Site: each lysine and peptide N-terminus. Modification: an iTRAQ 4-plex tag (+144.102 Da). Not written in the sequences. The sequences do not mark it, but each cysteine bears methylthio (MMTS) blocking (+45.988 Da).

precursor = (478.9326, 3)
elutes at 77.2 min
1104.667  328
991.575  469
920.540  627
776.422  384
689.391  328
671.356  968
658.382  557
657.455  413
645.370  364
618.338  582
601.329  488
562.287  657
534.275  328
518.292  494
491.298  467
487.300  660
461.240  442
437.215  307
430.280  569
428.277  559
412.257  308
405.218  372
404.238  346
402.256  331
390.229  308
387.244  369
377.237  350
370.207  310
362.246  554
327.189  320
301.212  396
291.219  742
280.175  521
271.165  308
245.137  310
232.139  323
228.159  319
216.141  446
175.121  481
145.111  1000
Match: ITAMGAAINTATR
Reliability: fairly confident
Mods: only the fixed ones | Molecular formula: C57[13C]3H107N18[15N]O19S | Calculated monoisotopic mass: 1433.7782 Da | Intensity explained: 25% | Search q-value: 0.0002 | Protein: Efflux RND transporter periplasmic adaptor subunit (DN052_00080, A0A2W1K4W2) | Neutral mass: 1433.776 Da
Ion assignments:
tag ion 145.111
y1 175.121
b3 430.280
y5 562.287
b5 618.338
b6-H2O 671.356
b6 689.391

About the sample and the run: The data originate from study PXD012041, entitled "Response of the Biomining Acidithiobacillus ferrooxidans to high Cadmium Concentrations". Sample origin: Acidithiobacillus ferrooxidans ATCC 53993. The sample: strain: ATCC 53993; material: cells; itraq mix: control (114), adapted to 100 mM CdSO4 (115), 60 min shock in 75 mM CdSO4 (116). Digest: trypsin. Instrument: TripleTOF 5600.